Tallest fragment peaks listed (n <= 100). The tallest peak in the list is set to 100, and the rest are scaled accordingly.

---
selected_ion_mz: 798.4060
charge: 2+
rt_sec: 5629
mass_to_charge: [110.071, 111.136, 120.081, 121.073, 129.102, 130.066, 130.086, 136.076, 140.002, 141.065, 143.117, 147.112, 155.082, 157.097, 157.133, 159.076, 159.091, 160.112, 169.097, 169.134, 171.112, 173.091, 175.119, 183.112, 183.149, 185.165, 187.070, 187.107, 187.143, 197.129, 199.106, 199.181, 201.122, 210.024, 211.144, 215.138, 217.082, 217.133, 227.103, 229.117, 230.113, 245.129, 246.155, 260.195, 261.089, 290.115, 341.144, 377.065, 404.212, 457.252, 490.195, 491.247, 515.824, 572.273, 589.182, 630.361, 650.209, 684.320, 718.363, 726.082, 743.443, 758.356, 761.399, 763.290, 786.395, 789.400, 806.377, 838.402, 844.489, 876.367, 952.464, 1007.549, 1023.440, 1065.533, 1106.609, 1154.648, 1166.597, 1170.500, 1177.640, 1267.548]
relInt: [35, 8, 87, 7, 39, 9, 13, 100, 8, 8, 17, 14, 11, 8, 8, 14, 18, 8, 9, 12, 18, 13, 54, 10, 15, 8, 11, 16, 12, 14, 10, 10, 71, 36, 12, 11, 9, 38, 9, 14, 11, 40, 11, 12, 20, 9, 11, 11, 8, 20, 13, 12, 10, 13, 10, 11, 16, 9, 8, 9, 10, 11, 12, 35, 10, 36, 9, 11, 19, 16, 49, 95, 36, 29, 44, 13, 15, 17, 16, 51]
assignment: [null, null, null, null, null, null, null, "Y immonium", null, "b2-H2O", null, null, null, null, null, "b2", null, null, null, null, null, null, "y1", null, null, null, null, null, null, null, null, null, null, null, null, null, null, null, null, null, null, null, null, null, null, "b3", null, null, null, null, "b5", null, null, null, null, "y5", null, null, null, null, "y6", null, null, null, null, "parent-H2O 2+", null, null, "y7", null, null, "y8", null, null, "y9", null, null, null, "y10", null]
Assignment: TGMEAVYTLLNIDR - high
Calculated monoisotopic mass: 1594.8025 Da | Precursor mass error: -3.2 ppm | Intensity explained: 26% | Bond coverage: 9 of 13 | Observed mass: 1594.797 Da

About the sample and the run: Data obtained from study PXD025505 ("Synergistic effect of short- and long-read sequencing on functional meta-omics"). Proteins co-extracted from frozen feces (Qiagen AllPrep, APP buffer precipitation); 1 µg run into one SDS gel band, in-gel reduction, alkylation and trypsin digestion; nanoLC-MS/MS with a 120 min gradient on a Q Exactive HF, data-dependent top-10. Conditions of this sample: organism: human gut metagenome; material: feces; clinical group: healthy; extract: protein fraction from sequential DNA/RNA/protein extraction, in-gel tryptic digest. The peptides come from proteins digested with trypsin. Run on Q Exactive HF.